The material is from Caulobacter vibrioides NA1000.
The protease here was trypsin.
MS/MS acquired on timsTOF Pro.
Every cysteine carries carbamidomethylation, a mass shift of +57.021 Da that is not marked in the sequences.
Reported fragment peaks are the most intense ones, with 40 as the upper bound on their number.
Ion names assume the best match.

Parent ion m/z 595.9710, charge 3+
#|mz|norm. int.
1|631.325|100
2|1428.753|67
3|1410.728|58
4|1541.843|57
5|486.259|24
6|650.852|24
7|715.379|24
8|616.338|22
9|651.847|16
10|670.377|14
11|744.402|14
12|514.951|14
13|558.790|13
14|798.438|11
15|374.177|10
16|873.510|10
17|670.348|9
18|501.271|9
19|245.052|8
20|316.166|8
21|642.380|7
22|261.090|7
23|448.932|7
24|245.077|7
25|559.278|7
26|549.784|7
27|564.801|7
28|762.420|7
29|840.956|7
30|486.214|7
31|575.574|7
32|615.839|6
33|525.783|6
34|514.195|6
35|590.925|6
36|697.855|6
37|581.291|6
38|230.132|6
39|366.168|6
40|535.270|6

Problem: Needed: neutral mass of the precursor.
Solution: 1784.891 Da, from (m/z − 1.00728) × 3.

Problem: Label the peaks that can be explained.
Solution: 245.077 = b2; 261.090 = int ME; 316.166 = y5++; 486.214 = b4; 486.259 = int LDEK; 501.271 = y8++; 549.784 = y9-H2O++; 558.790 = y9++; 631.325 = y5; 650.852 = y11++; 670.348 = b6; 744.402 = y6; 762.420 = y13-H2O++; 1410.728 = y12-H2O; 1428.753 = y12; 1541.843 = y13

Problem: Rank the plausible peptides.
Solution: DEIQALDEKLPVMER, near certain, 99%

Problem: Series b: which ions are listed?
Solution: b2, b4 and b6.

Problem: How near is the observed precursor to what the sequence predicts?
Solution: A theoretical m/z of 595.9732 puts the error at -3.7 ppm.

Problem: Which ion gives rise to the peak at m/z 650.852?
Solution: The peak at m/z 650.852 comes from y11++, that is, the last 11 residues (ALDEKLPVMER), charge 2+.

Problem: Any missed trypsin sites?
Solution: 1 altogether: after K9.